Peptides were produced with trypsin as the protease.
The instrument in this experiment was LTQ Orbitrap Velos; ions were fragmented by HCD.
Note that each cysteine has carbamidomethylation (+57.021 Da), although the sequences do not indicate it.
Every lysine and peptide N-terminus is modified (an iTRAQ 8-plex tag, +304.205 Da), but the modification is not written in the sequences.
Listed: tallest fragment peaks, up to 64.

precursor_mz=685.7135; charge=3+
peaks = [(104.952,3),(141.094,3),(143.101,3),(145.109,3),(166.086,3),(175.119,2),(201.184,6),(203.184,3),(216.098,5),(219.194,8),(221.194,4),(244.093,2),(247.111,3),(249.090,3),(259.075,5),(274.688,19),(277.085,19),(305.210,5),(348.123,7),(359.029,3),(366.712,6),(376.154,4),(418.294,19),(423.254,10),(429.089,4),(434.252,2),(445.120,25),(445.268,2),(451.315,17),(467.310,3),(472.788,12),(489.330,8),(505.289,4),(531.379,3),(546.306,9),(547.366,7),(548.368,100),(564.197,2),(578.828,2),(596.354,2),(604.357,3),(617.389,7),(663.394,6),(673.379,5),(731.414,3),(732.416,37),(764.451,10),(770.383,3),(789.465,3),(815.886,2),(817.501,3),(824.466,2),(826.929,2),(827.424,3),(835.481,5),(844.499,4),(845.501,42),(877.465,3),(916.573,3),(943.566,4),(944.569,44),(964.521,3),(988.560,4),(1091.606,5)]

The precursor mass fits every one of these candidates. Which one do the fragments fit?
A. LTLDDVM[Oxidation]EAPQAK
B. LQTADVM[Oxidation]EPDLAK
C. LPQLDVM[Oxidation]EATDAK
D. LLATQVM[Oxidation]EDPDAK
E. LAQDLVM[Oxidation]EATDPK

E
Totals of matched b and y ions: 2 for A, 2 for B, 2 for C, 3 for D and 13 for E.

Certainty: 0.99
Interpreted peaks:
216.098 → internal QD-CO
244.093 → internal QD
247.111 → internal VM[Oxidation]
249.090 → internal M[Oxidation]E-CO
259.075 → internal M[Oxidation]E-H2O
274.688 → y2²⁺
277.085 → internal M[Oxidation]E
305.210 → intact tag
348.123 → internal M[Oxidation]EA
376.154 → internal VM[Oxidation]E
418.294 → b1
451.315 → y1
489.330 → b2
548.368 → y2
617.389 → b3
663.394 → y3
732.416 → b4
817.501 → a5
835.481 → y5
845.501 → b5
916.573 → a6
944.569 → b6
964.521 → y6
1091.606 → b7